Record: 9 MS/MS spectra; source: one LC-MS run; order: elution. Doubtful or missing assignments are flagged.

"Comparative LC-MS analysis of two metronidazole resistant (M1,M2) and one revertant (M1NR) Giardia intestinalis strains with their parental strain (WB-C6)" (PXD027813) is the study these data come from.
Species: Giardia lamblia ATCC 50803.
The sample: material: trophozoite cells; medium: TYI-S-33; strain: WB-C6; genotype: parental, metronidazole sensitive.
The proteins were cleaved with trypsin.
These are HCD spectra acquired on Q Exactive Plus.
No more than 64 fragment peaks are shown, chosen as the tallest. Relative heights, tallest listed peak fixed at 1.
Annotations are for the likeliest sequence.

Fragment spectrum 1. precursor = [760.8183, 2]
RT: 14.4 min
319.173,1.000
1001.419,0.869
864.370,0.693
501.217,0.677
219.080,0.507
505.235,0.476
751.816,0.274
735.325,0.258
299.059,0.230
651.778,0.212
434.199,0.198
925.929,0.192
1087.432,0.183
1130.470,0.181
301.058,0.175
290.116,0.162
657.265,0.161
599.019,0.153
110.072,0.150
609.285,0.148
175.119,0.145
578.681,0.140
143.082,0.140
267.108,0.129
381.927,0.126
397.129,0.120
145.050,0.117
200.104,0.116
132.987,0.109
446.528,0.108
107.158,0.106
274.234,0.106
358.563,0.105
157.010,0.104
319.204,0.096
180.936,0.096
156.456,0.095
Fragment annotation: 175.12 = y1 | 319.17 = y3 | 434.20 = y4 | 505.24 = y5 | 735.33 = y7 | 864.37 = y8 | 1001.42 = y9 | 501.22 = y9++ | 1130.47 = y10 | 651.78 = y12++ | 219.08 = b2 | 290.12 = b3 | 657.27 = b6 | 1087.43 = b10 | 751.82 = parent-H2O++ | 267.11 = internal EH | 110.07 = imm. H
Best match: SMATEHETEAN(+0.98)GSR
ID confidence: almost certain
Competing matches: none
Precursor mass error: +0.8 ppm
Protein match: 20S proteasome alpha subunit 2 (GL50803_0011434, A8BBZ5)

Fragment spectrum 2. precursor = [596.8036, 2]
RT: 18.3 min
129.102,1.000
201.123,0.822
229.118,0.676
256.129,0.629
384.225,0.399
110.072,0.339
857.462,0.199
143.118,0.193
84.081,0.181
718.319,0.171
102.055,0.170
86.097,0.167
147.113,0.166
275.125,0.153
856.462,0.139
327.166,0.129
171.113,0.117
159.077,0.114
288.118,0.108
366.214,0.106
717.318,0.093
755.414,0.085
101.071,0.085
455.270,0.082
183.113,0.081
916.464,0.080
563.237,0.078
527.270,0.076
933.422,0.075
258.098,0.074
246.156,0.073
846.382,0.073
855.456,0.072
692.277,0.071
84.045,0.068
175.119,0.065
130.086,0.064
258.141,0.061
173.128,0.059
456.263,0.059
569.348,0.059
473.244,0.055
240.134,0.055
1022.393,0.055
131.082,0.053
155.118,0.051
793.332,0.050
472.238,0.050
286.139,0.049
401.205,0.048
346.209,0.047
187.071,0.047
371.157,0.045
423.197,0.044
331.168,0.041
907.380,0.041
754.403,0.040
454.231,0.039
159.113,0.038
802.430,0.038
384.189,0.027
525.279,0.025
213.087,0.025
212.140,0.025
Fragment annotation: 147.11 = y1 | 346.21 = y3 | 802.43 = y7 | 527.27 = y9++ | 275.13 = b2 | 423.20 = b7++ | 129.10 = y1-H2O | 130.09 = y1-NH3 | 258.14 = y2-NH3 | 371.16 = b3-H2O | 84.05 = imm. Q-NH3 | 84.08 = imm. K-NH3 | 86.10 = imm. L/I | 101.07 = imm. Q | 110.07 = imm. H
Best match: HHNLLDDAQK via the M+2 peak
ID confidence: more likely than not
Competing matches: none

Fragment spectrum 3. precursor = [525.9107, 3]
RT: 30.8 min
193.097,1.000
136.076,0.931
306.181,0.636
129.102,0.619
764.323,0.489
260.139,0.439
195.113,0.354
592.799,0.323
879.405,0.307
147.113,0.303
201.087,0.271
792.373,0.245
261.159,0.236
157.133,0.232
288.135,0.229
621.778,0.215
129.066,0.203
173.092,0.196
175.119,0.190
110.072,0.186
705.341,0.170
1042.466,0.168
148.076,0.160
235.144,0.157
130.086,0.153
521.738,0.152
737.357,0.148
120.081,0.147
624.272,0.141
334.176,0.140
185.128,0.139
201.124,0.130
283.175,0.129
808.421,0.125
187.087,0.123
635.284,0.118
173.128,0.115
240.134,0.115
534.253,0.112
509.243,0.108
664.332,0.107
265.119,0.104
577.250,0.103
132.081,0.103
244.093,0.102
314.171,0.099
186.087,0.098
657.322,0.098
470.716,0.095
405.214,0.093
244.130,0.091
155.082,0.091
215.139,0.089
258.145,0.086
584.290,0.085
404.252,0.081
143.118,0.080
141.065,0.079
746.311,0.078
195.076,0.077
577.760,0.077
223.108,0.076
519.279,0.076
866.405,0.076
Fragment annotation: 147.11 = y1 | 404.25 = y3 | 519.28 = y4 | 260.14 = y4++ | 705.34 = y6 | 792.37 = y7 | 879.41 = y8 | 1042.47 = y9 | 521.74 = y9++ | 621.78 = y11++ | 334.18 = b2 | 405.21 = b3 | 534.25 = b4 | 129.10 = y1-H2O | 130.09 = y1-NH3 | 258.15 = y2-H2O | 577.25 = y10-H2O++ | 193.10 = a1 | 306.18 = a2 | 157.13 = internal LA-CO | 173.09 = internal AE-CO | 185.13 = internal LA | 201.09 = internal AE | 244.13 = internal DK | 314.17 = internal LAE | 136.08 = imm. Y
Best match: (+57.02)-YLAEYSSGEDKEK
ID confidence: more likely than not
Competing matches: none

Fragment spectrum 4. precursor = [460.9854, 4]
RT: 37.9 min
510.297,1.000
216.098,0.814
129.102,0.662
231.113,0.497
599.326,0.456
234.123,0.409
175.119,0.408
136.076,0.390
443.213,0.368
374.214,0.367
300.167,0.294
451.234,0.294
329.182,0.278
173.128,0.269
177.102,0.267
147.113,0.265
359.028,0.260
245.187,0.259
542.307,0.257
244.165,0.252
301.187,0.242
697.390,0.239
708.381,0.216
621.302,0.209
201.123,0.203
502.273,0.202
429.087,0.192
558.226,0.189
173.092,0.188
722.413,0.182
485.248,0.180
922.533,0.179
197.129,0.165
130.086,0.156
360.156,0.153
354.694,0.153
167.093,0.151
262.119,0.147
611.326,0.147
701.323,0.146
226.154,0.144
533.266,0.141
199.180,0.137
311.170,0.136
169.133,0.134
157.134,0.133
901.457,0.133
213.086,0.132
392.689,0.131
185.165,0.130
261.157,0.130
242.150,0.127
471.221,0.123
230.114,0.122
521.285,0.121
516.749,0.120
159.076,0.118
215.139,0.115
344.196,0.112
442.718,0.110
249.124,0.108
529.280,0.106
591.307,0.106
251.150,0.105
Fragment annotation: 175.12 = y1 | 374.21 = y3 | 502.27 = y4 | 599.33 = y5 | 300.17 = y5++ | 542.31 = b4 | 901.46 = b7 | 451.23 = b7++ | 621.30 = b10++ | 485.25 = y4-NH3 | 442.72 = b7-NH3++ | 360.16 = internal PFD | 136.08 = imm. Y
Best match: KYLHPFDPDQPQAQR via the M+1 peak
ID confidence: highly likely
Competing matches: none
Protein match: Uncharacterized protein (GL50803_009183, A8BEW2)

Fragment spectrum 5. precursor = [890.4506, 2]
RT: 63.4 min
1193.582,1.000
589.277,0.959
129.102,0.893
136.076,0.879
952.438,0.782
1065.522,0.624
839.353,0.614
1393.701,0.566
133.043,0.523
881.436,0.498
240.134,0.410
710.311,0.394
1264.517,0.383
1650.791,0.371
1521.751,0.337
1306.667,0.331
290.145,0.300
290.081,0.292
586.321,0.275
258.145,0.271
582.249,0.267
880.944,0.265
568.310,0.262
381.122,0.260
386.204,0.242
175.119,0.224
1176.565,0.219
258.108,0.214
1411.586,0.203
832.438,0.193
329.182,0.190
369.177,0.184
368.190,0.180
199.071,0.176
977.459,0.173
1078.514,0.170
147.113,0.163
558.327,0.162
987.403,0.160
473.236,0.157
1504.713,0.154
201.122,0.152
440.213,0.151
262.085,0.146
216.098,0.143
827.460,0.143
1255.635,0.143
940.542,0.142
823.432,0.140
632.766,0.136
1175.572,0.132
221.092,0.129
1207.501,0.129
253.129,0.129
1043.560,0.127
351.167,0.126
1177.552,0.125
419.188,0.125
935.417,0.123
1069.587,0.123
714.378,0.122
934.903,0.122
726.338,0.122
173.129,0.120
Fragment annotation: 290.15 = y2 | 419.19 = y3 | 582.25 = y4 | 710.31 = y5 | 839.35 = y6 | 952.44 = y7 | 1065.52 = y8 | 1193.58 = y9 | 1306.67 = y10 | 1393.70 = y11 | 1521.75 = y12 | 1650.79 = y13 | 258.15 = b2 | 386.20 = b3 | 473.24 = b4 | 586.32 = b5 | 714.38 = b6 | 827.46 = b7 | 940.54 = b8 | 1069.59 = b9 | 823.43 = b13++ | 935.42 = y7-NH3 | 1175.57 = y9-H2O | 240.13 = b2-H2O | 368.19 = b3-H2O | 369.18 = b3-NH3 | 568.31 = b5-H2O | 558.33 = a5 | 880.94 = parent-H2O++ | 881.44 = parent-NH3++ | 173.13 = internal SI-CO | 201.12 = internal SI | 216.10 = internal QS | 258.11 = internal EQ | 329.18 = internal QSI | 136.08 = imm. Y | 1176.57 = y9-H2O M+1
Best match: KEQSIQLLEQYERD via the M+1 peak
ID confidence: almost certain
Competing matches: none
Protein match: Ankyrin repeat protein 1 (GL50803_0015410, A0A644F070)

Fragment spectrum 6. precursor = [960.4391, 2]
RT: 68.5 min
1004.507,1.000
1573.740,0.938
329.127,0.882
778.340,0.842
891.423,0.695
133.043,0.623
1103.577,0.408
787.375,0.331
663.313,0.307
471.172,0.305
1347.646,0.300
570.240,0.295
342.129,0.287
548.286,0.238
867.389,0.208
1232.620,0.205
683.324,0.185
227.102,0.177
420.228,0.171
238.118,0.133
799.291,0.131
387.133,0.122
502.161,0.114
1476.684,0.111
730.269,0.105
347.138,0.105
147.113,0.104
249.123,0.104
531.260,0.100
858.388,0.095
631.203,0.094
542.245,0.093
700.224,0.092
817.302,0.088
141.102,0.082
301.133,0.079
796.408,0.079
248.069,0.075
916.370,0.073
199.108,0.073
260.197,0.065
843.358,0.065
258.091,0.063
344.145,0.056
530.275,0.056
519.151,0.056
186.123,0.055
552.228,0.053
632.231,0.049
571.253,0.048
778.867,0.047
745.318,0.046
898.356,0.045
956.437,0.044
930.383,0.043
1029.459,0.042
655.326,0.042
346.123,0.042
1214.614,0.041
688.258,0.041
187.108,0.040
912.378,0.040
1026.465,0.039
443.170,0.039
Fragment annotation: 147.11 = y1 | 260.20 = y2 | 420.23 = y3 | 548.29 = y4 | 663.31 = y5 | 778.34 = y6 | 891.42 = y7 | 1004.51 = y8 | 1103.58 = y9 | 1232.62 = y10 | 1347.65 = y11 | 1476.68 = y12 | 1573.74 = y13 | 787.38 = y13++ | 867.39 = y14++ | 187.11 = b2 | 347.14 = b3 | 688.26 = b6 | 817.30 = b7 | 916.37 = b8 | 1029.46 = b9 | 530.28 = y4-H2O | 531.26 = y4-NH3 | 1214.61 = y10-H2O | 778.87 = y13-NH3++ | 858.39 = y14-H2O++ | 329.13 = b3-H2O | 799.29 = b7-H2O | 898.36 = b8-H2O | 199.11 = internal PE-CO | 227.10 = internal PE | 248.07 = internal SC(+57.02) | 258.09 = internal C(+57.02)P | 342.13 = internal PED | 344.15 = internal DEV | 387.13 = internal C(+57.02)PE | 471.17 = internal PEDE | 502.16 = internal C(+57.02)PED | 519.15 = internal DDQC(+57.02) | 570.24 = internal PEDEV | 683.32 = internal PEDEVL | 133.04 = imm. C(cam)
Best match: VSC(+57.02)PEDEVLIDDQC(+57.02)IK
ID confidence: almost certain
Competing matches: none
Precursor mass error: -0.8 ppm
Protein match: Tenascin-like protein (GL50803_0010330, A8B2G0)

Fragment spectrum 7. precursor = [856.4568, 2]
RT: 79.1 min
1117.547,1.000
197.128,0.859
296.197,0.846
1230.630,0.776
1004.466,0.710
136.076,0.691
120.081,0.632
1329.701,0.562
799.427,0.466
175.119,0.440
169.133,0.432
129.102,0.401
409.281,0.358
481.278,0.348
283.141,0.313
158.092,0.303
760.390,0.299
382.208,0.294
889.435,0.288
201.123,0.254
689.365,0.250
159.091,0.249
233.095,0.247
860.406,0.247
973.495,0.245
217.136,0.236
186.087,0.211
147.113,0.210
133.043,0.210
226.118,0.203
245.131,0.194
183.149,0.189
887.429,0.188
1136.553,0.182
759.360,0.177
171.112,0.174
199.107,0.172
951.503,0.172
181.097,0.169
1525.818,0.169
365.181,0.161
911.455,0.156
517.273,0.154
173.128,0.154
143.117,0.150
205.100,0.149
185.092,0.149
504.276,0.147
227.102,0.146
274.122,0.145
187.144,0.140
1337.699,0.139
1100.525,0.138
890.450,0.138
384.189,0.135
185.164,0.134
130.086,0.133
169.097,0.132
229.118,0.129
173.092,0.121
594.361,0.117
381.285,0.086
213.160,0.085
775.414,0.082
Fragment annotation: 175.12 = y1 | 517.27 = y4 | 689.37 = y6 | 760.39 = y7 | 889.44 = y8 | 1004.47 = y9 | 1117.55 = y10 | 1230.63 = y11 | 1329.70 = y12 | 1525.82 = y14 | 186.09 = b2 | 283.14 = b3 | 382.21 = b4 | 481.28 = b5 | 594.36 = b6 | 1100.53 = y10-NH3 | 365.18 = b4-NH3 | 158.09 = a2 | 296.20 = internal PVV | 409.28 = internal PVVI
Best match: NAPVVILDEATAQVDR via the M+1 peak
ID confidence: almost certain
Competing matches: none
Protein match: Multidrug resistance-associated protein 1 (GL50803_0028379, A8B3T0)

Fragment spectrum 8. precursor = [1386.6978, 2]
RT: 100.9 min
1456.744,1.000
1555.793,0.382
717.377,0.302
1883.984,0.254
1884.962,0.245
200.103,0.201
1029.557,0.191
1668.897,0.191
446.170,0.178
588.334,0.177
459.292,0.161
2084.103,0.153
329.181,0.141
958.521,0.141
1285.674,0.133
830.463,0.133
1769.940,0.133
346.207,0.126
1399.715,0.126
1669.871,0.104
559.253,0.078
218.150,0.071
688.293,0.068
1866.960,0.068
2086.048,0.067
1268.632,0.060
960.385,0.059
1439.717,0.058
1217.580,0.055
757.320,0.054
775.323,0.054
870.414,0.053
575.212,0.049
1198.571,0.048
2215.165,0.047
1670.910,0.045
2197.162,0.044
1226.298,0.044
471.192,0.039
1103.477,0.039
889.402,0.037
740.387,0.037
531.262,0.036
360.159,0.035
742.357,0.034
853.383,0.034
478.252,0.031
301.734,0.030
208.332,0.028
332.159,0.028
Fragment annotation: 218.15 = y2 | 346.21 = y3 | 459.29 = y4 | 588.33 = y5 | 717.38 = y6 | 830.46 = y7 | 958.52 = y8 | 1029.56 = y9 | 1285.67 = y11 | 1399.72 = y12 | 1456.74 = y13 | 1555.79 = y14 | 1668.90 = y15 | 1769.94 = y16 | 1883.98 = y17 | 2084.10 = y19 | 200.10 = b2 | 446.17 = b4 | 559.25 = b5 | 688.29 = b6 | 775.32 = b7 | 329.18 = y3-NH3 | 1439.72 = y13-NH3 | 1866.96 = y17-NH3 | 757.32 = b7-H2O | 1198.57 = b11-H2O | 531.26 = a5 | 360.16 = internal MDI
Best match: AQMDIESLNTLVGNQQAQIEELQAK via the M+1 peak
ID confidence: almost certain
Competing matches: none
Protein match: Ankyrin repeat protein 1 (GL50803_0017551, A8BPT2)

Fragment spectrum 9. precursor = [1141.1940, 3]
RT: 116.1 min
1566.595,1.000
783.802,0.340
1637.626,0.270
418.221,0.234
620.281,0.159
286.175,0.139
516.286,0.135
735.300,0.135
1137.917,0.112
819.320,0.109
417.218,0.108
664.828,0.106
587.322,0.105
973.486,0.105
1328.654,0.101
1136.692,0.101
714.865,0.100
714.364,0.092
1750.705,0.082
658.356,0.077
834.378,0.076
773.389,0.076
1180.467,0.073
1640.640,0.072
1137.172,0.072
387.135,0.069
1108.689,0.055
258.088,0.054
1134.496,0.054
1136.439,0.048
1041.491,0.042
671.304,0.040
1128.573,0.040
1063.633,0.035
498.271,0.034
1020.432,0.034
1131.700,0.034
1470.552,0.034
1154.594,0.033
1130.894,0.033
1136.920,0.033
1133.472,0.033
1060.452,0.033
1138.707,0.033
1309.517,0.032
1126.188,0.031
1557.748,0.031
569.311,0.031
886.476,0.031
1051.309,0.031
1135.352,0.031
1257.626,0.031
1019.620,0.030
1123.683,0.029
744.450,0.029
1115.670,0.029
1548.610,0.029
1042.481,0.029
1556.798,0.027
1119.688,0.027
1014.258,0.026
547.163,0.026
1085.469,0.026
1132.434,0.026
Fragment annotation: 418.22 = y3 | 620.28 = y5 | 735.30 = y6 | 834.38 = y7 | 1020.43 = y9 | 1180.47 = y10 | 1309.52 = y11 | 1566.60 = y13 | 783.80 = y13++ | 1637.63 = y14 | 819.32 = y14++ | 1750.71 = y15 | 286.18 = b3 | 417.22 = b4 | 516.29 = b5 | 587.32 = b6 | 658.36 = b7 | 773.39 = b8 | 886.48 = b9 | 1128.57 = b12 | 1257.63 = b13 | 1328.65 = b14 | 1548.61 = y13-H2O | 498.27 = b5-H2O | 569.31 = b6-H2O | 387.14 = internal PC(+57.02)E | 547.16 = internal PC(+57.02)EC(+57.02)
Best match: TALMVAADLGNAEAVELLAPC(+57.02)EC(+57.02)GEVDSDGWR via the M+2 peak
ID confidence: almost certain
Competing matches: none
Protein match: Kinase, NEK (GL50803_0015411, A8BH24)